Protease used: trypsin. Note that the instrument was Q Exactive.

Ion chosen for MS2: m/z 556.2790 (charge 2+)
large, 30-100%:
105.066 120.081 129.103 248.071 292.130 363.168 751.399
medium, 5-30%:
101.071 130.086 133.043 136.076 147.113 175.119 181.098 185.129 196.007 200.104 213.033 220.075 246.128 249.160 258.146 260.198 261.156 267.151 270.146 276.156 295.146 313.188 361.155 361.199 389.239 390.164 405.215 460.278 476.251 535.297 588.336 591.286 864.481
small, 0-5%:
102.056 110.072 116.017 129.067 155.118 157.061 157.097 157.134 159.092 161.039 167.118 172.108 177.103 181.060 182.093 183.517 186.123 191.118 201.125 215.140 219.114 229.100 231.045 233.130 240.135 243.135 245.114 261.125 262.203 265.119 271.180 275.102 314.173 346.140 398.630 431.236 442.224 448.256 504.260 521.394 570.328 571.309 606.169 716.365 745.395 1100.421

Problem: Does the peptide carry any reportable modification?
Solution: Affirmative: carbamidomethylation on C2.

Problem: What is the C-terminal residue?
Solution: Lysine (K).

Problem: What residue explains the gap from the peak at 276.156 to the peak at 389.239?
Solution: Here the gap is 113.083, a match for leucine or isoleucine (L/I) with its residue mass of 113.084.

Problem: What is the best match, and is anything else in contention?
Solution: SC[Carbamidomethyl]IYQAIEK
Estimated confidence: firm

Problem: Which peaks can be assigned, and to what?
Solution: 101.07: imm. Q, 102.06: imm. E, 129.10: y1-H2O, 130.09: y1-NH3, 133.04: imm. C(cam), 136.08: imm. Y, 147.11: y1, 220.08: a2, 248.07: b2, 258.15: y2-H2O, 276.16: y2, 313.19: int. QAI, 314.17: int. AIE, 361.16: b3, 363.17: int. YQA, 389.24: y3, 405.22: int. IYQ, 460.28: y4, 476.25: int. IYQA, 570.33: y5-H2O, 571.31: y5-NH3, 588.34: y5, 751.40: y6, 864.48: y7

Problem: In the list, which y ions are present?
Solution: y1, y2, y3, y4, y5, y6 and y7.

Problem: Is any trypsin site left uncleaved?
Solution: None were missed.

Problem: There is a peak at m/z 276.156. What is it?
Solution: The peak at m/z 276.156 comes from y2, that is, the last 2 residues (EK), charge 1+.

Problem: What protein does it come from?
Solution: Putative threonine synthase (TPHV1_500040, A0A0B7H109, Treponema phagedenis), residues 335 to 343; it is shared, with other genes numbering 1.